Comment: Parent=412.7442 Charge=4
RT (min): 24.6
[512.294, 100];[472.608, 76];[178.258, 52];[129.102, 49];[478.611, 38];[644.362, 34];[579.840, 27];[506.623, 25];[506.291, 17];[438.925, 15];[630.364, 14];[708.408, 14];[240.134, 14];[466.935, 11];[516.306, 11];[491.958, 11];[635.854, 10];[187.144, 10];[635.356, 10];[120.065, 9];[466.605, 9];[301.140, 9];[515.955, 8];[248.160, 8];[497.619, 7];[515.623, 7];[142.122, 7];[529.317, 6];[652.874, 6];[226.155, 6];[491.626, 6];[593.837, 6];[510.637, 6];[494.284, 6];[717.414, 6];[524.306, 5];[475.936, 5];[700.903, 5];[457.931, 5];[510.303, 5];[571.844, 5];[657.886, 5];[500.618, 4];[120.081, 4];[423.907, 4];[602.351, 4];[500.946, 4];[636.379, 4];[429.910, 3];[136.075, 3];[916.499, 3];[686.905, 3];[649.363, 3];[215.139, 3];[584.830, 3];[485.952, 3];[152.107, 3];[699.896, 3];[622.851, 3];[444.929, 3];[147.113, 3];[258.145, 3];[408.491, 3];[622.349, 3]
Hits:
1. LTGYRVRVTPKEKT (0.98)
Modifications: none
Molecular formula: C73H126N22O21
Intensity explained: 30%
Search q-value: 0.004
Species: Homo sapiens
Measured neutral mass: 1646.948 Da
Peak assignments:
120.065,y1
136.075,Y immonium
187.144,a2
215.139,b2
248.160,y2
408.491,parent-NH3^4
478.611,y12^3
510.303,b13^3
510.637,b13^3 isotope
512.294,y13^3
529.317,y9^2
602.351,y5
636.379,b11^2
700.903,b12^2
708.408,y12-H2O^2
717.414,y12^2

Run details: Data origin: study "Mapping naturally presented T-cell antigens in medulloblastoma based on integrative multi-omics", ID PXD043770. Species of origin: Homo sapiens. The sample: material: brain tumor tissue; clinical group: medulloblastoma; extract: HLA class II immunoprecipitation (Tü39 and L243). The experiment did not involve protease digestion of the sample. Run on Orbitrap Fusion Lumos, fragmented with HCD.